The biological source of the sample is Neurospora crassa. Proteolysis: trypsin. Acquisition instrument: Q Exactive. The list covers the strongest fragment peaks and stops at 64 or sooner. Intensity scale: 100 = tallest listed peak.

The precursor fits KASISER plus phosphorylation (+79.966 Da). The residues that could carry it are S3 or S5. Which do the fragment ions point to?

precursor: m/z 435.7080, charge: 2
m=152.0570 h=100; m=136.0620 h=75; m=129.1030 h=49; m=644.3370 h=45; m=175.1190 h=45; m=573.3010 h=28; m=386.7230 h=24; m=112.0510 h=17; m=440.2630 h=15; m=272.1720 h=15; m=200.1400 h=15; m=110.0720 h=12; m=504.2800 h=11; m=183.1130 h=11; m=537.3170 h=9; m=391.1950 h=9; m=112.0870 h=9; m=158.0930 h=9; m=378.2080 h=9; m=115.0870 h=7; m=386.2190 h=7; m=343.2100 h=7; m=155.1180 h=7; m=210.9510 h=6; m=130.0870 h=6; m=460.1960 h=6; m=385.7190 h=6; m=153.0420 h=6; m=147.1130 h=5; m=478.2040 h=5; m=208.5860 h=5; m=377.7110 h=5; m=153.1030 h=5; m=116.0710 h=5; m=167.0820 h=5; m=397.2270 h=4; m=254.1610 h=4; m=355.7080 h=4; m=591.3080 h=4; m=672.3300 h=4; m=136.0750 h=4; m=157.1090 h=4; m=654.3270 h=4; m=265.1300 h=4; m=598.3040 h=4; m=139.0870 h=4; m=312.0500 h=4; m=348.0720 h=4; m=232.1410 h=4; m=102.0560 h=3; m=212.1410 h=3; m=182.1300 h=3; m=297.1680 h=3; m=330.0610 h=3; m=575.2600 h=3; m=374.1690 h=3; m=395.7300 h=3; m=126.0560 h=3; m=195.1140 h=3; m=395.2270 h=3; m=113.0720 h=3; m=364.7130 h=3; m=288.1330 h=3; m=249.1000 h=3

With the modification at S3, the peptide reads KAS(ph)ISER. With the modification on S3 there is a fit to y3 at 391.1950 and y4 at 504.2800; with it on S5 there is not.

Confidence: firm, 99%
Peak labels: 102.06 -> Imm-E, 112.09 -> Imm-R-NH3, 157.11 -> y1-H2O, 158.09 -> y1-NH3, 175.12 -> y1, 182.13 -> b2-H2O, 183.11 -> b2-NH3, 200.14 -> b2, 374.17 -> y3-NH3, 386.72 -> prec-H3PO4++, 391.20 -> y3, 504.28 -> y4, 573.30 -> y5-H3PO4, 644.34 -> y6-H3PO4